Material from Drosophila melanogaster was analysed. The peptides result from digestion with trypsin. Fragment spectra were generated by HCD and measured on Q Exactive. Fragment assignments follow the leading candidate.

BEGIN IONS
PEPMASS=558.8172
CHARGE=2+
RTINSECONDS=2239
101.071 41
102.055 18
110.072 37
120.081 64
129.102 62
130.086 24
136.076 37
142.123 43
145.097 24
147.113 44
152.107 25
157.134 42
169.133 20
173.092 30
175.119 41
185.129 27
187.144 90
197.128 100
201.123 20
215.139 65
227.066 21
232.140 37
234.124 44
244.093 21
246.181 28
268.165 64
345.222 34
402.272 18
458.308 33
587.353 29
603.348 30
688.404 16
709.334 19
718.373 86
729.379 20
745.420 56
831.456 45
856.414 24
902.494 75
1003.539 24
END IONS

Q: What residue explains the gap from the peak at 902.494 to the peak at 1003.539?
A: A difference of 101.045 is observed; it matches threonine (T), residue mass 101.048.

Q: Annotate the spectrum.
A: 129.102 = y1-H2O | 130.086 = y1-NH3 | 145.097 = int(TA-CO) | 147.113 = y1 | 157.134 = int(AI-CO) | 173.092 = int(TA) | 185.129 = int(AI) | 187.144 = a2 | 197.128 = b2-H2O | 215.139 = b2 | 246.181 = y2 | 268.165 = b3-H2O | 402.272 = y4 | 603.348 = y6 | 718.373 = y7 | 831.456 = y8 | 902.494 = y9 | 1003.539 = y10

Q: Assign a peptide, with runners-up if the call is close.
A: LTAIDNSGVVK
Match probability: 0.99

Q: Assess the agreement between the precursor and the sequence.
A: With a calculated m/z of 558.8166, the error comes to +1.1 ppm.